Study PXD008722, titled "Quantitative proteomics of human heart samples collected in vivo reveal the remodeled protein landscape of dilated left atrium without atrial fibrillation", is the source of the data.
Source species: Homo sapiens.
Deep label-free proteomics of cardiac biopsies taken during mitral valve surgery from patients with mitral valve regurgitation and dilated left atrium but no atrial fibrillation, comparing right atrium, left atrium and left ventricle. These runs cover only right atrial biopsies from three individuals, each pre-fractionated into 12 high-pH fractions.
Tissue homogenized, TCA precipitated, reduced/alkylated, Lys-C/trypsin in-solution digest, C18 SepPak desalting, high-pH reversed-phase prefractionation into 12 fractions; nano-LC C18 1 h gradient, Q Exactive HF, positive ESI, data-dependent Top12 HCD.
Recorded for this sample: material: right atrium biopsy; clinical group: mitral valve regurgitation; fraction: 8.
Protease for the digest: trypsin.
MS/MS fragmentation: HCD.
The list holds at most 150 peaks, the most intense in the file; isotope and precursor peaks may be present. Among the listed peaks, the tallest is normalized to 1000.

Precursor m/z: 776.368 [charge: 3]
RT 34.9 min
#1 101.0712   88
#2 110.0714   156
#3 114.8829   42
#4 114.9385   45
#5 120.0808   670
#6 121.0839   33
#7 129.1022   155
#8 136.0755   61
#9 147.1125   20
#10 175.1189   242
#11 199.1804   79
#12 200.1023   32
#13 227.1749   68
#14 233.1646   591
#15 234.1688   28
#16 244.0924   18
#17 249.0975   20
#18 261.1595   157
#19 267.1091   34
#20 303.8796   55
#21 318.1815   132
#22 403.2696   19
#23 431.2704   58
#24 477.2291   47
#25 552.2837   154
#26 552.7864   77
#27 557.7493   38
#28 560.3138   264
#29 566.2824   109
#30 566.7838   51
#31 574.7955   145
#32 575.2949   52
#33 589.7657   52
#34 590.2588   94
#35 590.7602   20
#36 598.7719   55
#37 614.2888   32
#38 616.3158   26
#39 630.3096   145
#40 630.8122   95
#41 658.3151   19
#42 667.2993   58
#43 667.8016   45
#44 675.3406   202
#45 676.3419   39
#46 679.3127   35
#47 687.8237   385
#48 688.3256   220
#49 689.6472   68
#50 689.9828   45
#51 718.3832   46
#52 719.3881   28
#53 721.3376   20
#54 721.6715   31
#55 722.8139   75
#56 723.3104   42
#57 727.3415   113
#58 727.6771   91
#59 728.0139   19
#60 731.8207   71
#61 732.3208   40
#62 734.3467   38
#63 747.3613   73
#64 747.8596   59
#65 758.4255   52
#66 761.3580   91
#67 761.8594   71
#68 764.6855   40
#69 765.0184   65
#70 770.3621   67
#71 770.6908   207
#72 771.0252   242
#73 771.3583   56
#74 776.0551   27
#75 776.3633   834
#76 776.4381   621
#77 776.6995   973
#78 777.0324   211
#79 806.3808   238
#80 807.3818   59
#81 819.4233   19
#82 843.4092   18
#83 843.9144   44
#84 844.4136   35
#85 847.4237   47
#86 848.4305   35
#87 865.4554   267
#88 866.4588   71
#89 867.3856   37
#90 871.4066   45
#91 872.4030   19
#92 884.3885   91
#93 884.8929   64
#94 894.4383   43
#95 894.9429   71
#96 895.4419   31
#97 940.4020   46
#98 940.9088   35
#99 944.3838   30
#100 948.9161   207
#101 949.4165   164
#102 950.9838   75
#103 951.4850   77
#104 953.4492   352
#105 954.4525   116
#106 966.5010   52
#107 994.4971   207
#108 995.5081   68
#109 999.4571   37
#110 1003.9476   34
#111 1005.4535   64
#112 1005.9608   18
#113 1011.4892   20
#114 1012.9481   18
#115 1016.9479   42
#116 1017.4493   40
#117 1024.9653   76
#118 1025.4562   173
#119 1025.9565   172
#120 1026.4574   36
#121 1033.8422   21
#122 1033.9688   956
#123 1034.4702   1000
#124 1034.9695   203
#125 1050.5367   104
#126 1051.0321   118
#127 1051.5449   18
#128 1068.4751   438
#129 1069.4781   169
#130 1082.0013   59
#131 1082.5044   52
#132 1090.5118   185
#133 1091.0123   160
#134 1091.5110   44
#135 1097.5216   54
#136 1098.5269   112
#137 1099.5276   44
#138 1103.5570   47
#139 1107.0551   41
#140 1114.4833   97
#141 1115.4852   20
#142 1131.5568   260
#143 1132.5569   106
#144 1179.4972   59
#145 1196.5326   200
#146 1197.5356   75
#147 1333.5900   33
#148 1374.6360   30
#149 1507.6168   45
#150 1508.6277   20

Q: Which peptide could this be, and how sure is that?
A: {"FLGLYRDEHQDFMDEQKR": 0.99}

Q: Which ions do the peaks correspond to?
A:
101.0712: Q immonium
110.0714: H immonium
120.0808: F immonium
121.0839: F immonium iso1
136.0755: Y immonium
175.1189: y(1)+
233.1646: a(2)+
234.1688: a(2)+ iso1
244.0924: internal QD
249.0975: internal EH-H2O
261.1595: b(2)+
267.1091: internal EH
318.1815: b(3)+
477.2291: y(7)++
560.3138: y(4)+
566.2824: b(9)++
566.7838: b(9)++ iso1
589.7657: y(9)-H2O++
590.2588: y(9)-NH3++
590.7602: y(9)-NH3++ iso1
598.7719: y(9)++
630.3096: b(10)++
630.8122: b(10)++ iso1
658.3151: y(5)-NH3+
667.2993: y(10)++
667.8016: y(10)++ iso1
675.3406: y(5)+
676.3419: y(5)+ iso1
679.3127: b(11)-NH3++
687.8237: b(11)++
688.3256: b(11)++ iso1
689.6472: y(16)+++
689.9828: y(16)+++ iso1
722.8139: y(11)-H2O++
723.3104: y(11)-H2O++ iso1
727.3415: y(17)+++
727.6771: y(17)+++ iso1
728.0139: y(17)+++ iso2
731.8207: y(11)++
732.3208: y(11)++ iso1
761.3580: b(12)++
761.8594: b(12)++ iso1
770.3621: precursor-H2O+++
770.6908: precursor-NH3+++
771.0252: precursor-NH3+++ iso1
771.3583: precursor-NH3+++ iso2
776.3633: precursor+++
776.6995: precursor+++ iso1
777.0324: precursor+++ iso2
806.3808: y(6)+
807.3818: y(6)+ iso1
865.4554: b(7)+
866.4588: b(7)+ iso1
867.3856: y(13)++
884.3885: b(14)++
884.8929: b(14)++ iso1
940.4020: b(15)-NH3++
940.9088: b(15)-NH3++ iso1
948.9161: b(15)++
949.4165: b(15)++ iso1
953.4492: y(7)+
954.4525: y(7)+ iso1
966.5010: a(8)+
994.4971: b(8)+
995.5081: b(8)+ iso1
1005.4535: y(15)++
1005.9608: y(15)++ iso1
1012.9481: b(16)++
1024.9653: y(16)-H2O++
1025.4562: y(16)-NH3++
1025.9565: y(16)-NH3++ iso1
1026.4574: y(16)-NH3++ iso2
1033.9688: y(16)++
1034.4702: y(16)++ iso1
1034.9695: y(16)++ iso2
1068.4751: y(8)+
1069.4781: y(8)+ iso1
1082.0013: y(17)-NH3++
1082.5044: y(17)-NH3++ iso1
1090.5118: y(17)++
1091.0123: y(17)++ iso1
1091.5110: y(17)++ iso2
1103.5570: a(9)+
1131.5568: b(9)+
1132.5569: b(9)+ iso1
1179.4972: y(9)-NH3+
1196.5326: y(9)+
1197.5356: y(9)+ iso1
1333.5900: y(10)+
1374.6360: b(11)+